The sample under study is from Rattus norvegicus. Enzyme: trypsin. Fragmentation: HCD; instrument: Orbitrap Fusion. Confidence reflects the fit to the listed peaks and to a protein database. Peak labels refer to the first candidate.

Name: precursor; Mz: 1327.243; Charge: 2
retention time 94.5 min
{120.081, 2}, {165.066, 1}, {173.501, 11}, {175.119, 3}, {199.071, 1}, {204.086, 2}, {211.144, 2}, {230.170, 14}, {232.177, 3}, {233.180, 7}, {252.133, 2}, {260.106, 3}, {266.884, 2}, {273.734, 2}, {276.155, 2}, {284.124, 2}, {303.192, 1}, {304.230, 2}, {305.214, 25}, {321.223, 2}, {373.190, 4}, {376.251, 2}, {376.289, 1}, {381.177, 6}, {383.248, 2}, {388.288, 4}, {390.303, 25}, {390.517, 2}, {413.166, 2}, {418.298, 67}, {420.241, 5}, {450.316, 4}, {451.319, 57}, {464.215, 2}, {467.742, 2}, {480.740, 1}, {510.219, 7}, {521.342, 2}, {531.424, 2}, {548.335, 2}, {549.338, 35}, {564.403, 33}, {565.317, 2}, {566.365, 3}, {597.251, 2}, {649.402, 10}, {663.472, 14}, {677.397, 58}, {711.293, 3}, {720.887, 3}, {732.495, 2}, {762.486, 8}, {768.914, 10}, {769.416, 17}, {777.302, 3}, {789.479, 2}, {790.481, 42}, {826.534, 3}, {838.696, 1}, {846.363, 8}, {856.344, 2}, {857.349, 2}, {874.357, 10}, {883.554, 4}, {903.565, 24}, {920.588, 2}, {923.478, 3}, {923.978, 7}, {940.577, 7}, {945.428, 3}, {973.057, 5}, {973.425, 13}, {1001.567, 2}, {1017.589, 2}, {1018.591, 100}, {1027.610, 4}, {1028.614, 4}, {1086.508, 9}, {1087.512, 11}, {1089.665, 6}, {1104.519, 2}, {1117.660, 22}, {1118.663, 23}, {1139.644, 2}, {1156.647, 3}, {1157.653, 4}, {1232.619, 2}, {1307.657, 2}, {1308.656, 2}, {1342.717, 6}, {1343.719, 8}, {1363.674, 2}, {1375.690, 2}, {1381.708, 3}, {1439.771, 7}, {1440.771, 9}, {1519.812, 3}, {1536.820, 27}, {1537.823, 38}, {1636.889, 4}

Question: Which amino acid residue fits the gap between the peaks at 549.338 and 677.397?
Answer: The match is glutamine (Q): gap 128.059, residue mass 128.059.

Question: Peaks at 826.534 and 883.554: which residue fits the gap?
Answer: The spacing comes out at 57.020. That corresponds to glycine (G), residue mass 57.021.

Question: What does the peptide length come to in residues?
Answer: 19 residues in total.

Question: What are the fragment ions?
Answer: 252.13 [int PPG], 260.11 [int MQ], 284.12 [int PGE], 305.21 [tag ion], 373.19 [int MQL], 381.18 [int PPGE], 390.30 [a1], 413.17 [int PGEE], 418.30 [b1], 451.32 [y1], 510.22 [int PPGEE], 521.34 [a2], 549.34 [b2], 564.40 [y2], 597.25 [int PPGEES], 649.40 [a3], 663.47 [y3], 677.40 [b3], 762.49 [a4], 768.91 [y12++], 769.42 [y12++ isotope], 790.48 [b4], 826.53 [y4], 883.55 [y5], 903.57 [b5], 940.58 [y6], 1001.57 [b6-NH3], 1018.59 [b6], 1027.61 [y7], 1028.61 [y7 isotope], 1089.67 [a7], 1117.66 [b7], 1118.66 [b7 isotope], 1156.65 [y8], 1157.65 [y8 isotope], 1342.72 [y10], 1343.72 [y10 isotope], 1439.77 [y11], 1440.77 [y11 isotope], 1536.82 [y12], 1537.82 [y12 isotope]

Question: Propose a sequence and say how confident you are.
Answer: [TMTpro]-IMQLLDVPPGEESGGYVIK[TMTpro] - 0.99

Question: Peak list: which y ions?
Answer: y1, y2, y3, y4, y5, y6, y7, y8, y10, y11 and y12.